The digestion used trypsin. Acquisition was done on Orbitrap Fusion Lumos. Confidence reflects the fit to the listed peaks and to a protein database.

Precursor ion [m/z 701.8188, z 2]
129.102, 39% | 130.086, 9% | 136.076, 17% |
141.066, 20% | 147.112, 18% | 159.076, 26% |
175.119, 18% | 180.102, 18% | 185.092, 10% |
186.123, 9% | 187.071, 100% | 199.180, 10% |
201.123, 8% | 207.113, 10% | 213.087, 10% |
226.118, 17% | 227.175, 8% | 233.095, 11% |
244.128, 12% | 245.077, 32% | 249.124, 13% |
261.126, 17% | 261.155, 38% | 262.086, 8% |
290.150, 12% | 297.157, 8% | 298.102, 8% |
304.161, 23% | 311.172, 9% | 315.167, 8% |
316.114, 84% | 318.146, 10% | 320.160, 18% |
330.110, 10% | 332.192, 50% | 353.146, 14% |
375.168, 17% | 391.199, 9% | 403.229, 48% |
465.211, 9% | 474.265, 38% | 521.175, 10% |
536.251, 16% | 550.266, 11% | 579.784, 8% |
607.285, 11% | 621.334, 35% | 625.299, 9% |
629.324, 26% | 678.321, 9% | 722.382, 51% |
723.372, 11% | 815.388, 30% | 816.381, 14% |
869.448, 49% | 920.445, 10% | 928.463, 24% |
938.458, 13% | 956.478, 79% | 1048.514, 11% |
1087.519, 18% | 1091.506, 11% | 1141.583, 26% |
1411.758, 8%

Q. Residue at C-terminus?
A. Lysine, i.e. K.

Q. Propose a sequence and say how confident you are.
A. ADEMSFTFAAANK - firm, 99%

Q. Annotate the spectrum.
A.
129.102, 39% [y1-H2O] | 130.086, 9% [y1-NH3] | 136.076, 17% [n/a] |
141.066, 20% [n/a] | 147.112, 18% [y1] | 159.076, 26% [a2] |
175.119, 18% [n/a] | 180.102, 18% [n/a] | 185.092, 10% [n/a] |
186.123, 9% [n/a] | 187.071, 100% [b2] | 199.180, 10% [n/a] |
201.123, 8% [n/a] | 207.113, 10% [n/a] | 213.087, 10% [n/a] |
226.118, 17% [n/a] | 227.175, 8% [n/a] | 233.095, 11% [n/a] |
244.128, 12% [y2-NH3] | 245.077, 32% [int DE] | 249.124, 13% [int FT] |
261.126, 17% [n/a] | 261.155, 38% [y2] | 262.086, 8% [n/a] |
290.150, 12% [int FAA] | 297.157, 8% [n/a] | 298.102, 8% [b3-H2O] |
304.161, 23% [n/a] | 311.172, 9% [y6++] | 315.167, 8% [y3-NH3] |
316.114, 84% [b3] | 318.146, 10% [n/a] | 320.160, 18% [int TFA] |
330.110, 10% [n/a] | 332.192, 50% [y3] | 353.146, 14% [n/a] |
375.168, 17% [n/a] | 391.199, 9% [int TFAA] | 403.229, 48% [y4] |
465.211, 9% [n/a] | 474.265, 38% [y5] | 521.175, 10% [n/a] |
536.251, 16% [n/a] | 550.266, 11% [n/a] | 579.784, 8% [n/a] |
607.285, 11% [n/a] | 621.334, 35% [y6] | 625.299, 9% [n/a] |
629.324, 26% [n/a] | 678.321, 9% [n/a] | 722.382, 51% [y7] |
723.372, 11% [n/a] | 815.388, 30% [n/a] | 816.381, 14% [n/a] |
869.448, 49% [y8] | 920.445, 10% [n/a] | 928.463, 24% [n/a] |
938.458, 13% [n/a] | 956.478, 79% [y9] | 1048.514, 11% [n/a] |
1087.519, 18% [y10] | 1091.506, 11% [n/a] | 1141.583, 26% [n/a] |
1411.758, 8% [n/a]

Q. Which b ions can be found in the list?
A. b2 and b3.

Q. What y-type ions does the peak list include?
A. y1, y2, y3, y4, y5, y6, y7, y8, y9 and y10.

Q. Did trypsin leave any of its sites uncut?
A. No, none.